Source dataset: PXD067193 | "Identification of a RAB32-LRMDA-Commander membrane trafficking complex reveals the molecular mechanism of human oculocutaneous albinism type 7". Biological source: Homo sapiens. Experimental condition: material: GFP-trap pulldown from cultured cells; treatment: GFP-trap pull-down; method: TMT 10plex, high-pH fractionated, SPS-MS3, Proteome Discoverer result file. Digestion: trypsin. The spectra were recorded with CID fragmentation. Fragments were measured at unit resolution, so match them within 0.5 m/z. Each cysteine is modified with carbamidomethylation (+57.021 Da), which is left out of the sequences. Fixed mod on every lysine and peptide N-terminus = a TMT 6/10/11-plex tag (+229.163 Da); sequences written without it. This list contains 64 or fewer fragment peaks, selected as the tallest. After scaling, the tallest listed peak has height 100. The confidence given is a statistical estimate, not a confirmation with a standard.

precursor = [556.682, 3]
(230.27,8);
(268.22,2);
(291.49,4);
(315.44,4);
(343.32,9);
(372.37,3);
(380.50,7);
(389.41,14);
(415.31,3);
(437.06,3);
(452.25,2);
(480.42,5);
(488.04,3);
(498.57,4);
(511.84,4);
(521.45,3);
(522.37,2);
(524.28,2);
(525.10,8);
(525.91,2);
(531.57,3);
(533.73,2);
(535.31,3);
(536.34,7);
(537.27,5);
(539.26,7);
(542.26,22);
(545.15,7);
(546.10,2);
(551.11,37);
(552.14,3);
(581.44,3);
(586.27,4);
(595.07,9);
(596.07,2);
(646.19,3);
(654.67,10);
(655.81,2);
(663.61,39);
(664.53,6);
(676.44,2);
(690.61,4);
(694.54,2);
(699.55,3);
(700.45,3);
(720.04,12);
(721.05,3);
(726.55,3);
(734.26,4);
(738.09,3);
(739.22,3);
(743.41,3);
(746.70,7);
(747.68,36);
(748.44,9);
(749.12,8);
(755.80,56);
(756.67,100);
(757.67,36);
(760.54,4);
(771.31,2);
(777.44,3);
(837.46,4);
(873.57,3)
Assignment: LHTLTLNKNR
Confidence: almost certain, 99%
Molecular formula: C68[13C]8H132N20[15N]2O19
Calculated monoisotopic mass: 1667.0248 Da
Share of listed intensity explained: 29%
Bonds covered: 7 of 9
Taxon: Homo sapiens
Explained peaks:
m/z 343.32: b1
m/z 389.41: b5-H2O 2+
m/z 480.42: b2
m/z 551.11: precursor-H2O 3+
m/z 581.44: b3
m/z 595.07: y8 2+
m/z 654.67: y9-H2O 2+
m/z 663.61: y9 2+
m/z 694.54: b4
m/z 747.68: b9 2+
m/z 760.54: y4
m/z 873.57: y5